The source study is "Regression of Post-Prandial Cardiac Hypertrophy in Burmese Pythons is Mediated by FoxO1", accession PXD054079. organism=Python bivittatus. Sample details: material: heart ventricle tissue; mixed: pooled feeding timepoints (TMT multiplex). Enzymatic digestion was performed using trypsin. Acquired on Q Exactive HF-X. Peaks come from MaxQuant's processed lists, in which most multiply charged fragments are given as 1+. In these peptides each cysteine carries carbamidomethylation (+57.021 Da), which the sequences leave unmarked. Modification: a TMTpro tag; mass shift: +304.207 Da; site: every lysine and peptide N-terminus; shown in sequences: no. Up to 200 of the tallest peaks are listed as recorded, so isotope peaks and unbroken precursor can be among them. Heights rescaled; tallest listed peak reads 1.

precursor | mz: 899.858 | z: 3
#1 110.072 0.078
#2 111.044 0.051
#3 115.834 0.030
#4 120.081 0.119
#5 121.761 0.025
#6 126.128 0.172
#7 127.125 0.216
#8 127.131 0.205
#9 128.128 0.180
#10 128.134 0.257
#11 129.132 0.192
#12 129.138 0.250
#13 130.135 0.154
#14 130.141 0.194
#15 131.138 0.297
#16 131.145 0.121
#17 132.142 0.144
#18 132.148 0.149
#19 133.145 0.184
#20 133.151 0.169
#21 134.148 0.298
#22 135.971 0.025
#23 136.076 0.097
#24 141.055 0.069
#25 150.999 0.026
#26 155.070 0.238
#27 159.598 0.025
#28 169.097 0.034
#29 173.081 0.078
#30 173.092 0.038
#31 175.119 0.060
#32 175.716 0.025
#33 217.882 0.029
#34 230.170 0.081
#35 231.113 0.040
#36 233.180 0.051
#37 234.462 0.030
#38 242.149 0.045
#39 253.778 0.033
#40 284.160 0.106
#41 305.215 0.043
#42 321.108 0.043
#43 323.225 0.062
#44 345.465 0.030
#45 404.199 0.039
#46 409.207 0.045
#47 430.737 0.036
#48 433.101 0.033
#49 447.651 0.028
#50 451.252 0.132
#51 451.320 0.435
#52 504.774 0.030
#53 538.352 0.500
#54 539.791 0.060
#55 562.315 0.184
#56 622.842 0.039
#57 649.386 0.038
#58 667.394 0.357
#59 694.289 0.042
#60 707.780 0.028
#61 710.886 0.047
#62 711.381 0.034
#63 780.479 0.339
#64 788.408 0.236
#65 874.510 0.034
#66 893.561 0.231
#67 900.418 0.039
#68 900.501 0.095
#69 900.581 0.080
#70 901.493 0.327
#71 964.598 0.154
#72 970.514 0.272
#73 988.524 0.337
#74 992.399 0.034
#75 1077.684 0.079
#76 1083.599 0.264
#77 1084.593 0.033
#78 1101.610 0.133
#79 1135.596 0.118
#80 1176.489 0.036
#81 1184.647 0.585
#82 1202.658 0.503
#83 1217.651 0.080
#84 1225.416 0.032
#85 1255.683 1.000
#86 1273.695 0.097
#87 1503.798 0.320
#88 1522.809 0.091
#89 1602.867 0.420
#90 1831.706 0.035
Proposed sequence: GAEPEISLTAFTVIALLESK
Conf.: firm
PTMs: only the fixed ones
Elemental formula: C111[13C]14H207N23[15N]4O37
Calculated mass: 2696.5497 Da
Bonds covered: 14 of 19
From protein: Complement C3 (C3, A0A9F2KVZ1)
Protein positions: 1126-1145
Observed mass: 2696.552 Da
Fragment assignments: 1255.683 -> b10-H2O | 1184.647 -> b9-H2O | 1202.658 -> b9 | 538.352 -> y2 | 451.320 -> y1 | 1602.867 -> b13-H2O | 667.394 -> y3 | 780.479 -> y4 | 988.524 -> b7 | 901.493 -> b6 | 1503.798 -> b12-H2O | 134.148 -> tag reporter | 131.138 -> tag reporter | 970.514 -> b7-H2O | 1083.599 -> b8-H2O | 128.134 -> tag reporter | 129.138 -> tag reporter | 788.408 -> b5 | 893.561 -> y5 | 127.125 -> tag reporter | 127.131 -> tag reporter | 130.141 -> tag reporter | 129.132 -> tag reporter | 133.145 -> tag reporter | 562.315 -> b3 | 128.128 -> tag reporter | 126.128 -> tag reporter | 133.151 -> tag reporter | 964.598 -> y6 | 130.135 -> tag reporter | 132.148 -> tag reporter | 132.142 -> tag reporter | 1101.610 -> b8 | 131.145 -> tag reporter | 120.081 -> imm(F) | 1273.695 -> b10 | 1077.684 -> y7 | 305.215 -> cleaved tag | 649.386 -> y3-H2O | 173.092 -> internal TA | 1084.593 -> b8-H2O iso1